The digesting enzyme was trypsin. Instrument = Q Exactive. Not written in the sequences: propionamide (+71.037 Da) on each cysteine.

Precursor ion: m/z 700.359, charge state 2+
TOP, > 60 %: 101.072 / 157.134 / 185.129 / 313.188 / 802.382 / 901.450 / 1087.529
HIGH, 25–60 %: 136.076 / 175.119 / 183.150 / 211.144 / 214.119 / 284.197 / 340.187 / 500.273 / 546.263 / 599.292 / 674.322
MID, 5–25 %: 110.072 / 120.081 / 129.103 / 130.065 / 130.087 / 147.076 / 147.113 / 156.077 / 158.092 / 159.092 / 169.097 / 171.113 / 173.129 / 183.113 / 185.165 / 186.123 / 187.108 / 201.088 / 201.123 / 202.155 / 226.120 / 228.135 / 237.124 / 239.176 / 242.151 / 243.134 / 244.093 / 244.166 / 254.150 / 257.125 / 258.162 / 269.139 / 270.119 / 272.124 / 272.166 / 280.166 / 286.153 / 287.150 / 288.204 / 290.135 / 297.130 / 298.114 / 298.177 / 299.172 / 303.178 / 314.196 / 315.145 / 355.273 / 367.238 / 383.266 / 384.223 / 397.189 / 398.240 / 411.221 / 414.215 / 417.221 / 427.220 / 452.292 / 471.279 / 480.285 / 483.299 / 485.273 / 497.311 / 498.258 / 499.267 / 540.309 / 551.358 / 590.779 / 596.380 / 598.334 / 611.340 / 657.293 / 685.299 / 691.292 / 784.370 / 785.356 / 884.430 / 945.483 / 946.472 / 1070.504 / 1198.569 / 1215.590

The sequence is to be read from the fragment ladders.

The precursor sits at m/z 700.359 with charge 2+, so the neutral mass is 1398.703 Da.

y series, read from the C-terminus, starting from water plus a proton (19.018):
y1 175.119: +156.101 = R
y2 303.178: +128.059 = Q
y3 417.221: +114.043 = N
y4 546.263: +129.042 = E
y5 674.322: +128.059 = Q
y6 802.382: +128.060 = Q
y7 901.450: +99.068 = V
y8 1087.529: +186.079 = W
y9 1215.590: +128.061 = Q
The last y ion falls 184.12 short of MH+, which corresponds to possibly A + L/I

b series, reading in from the N-terminus, initial value a proton (1.007):
b2 185.129: +184.122 = possibly A + L/I
b3 313.188: +128.059 = Q
b4 499.267: +186.079 = W
b5 598.334: +99.067 = V

Result: <gap 184.122>QWVQQENQR, incomplete where a mass is shown.

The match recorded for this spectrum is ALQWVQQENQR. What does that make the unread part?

184.122 = AL (calculated 184.121)
Whole peptide: calculated 1398.700 Da, measured 1398.703.

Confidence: firm, 99%
Fragment assignments:
y6: 802.382
y7: 901.450
y8: 1087.529
imm(Q): 101.072
b3: 313.188
a2: 157.134
b2: 185.129
y5: 674.322
y1: 175.119
y9-H2O++: 599.292
y4: 546.263
y6-NH3: 785.356
y3: 417.221
b4: 499.267
int. LQ: 242.151
y6-H2O: 784.370
int. QW-CO: 287.150
y9: 1215.590
y9-NH3: 1198.569
int. QW: 315.145
imm(W): 159.092
y2: 303.178
int. QWV: 414.215
int. VQ: 228.135
y2-NH3: 286.153
y5-NH3: 657.293
y1-NH3: 158.092
y8-NH3: 1070.504
b5: 598.334
y7-NH3: 884.430
int. QQ: 257.125
int. EN: 244.093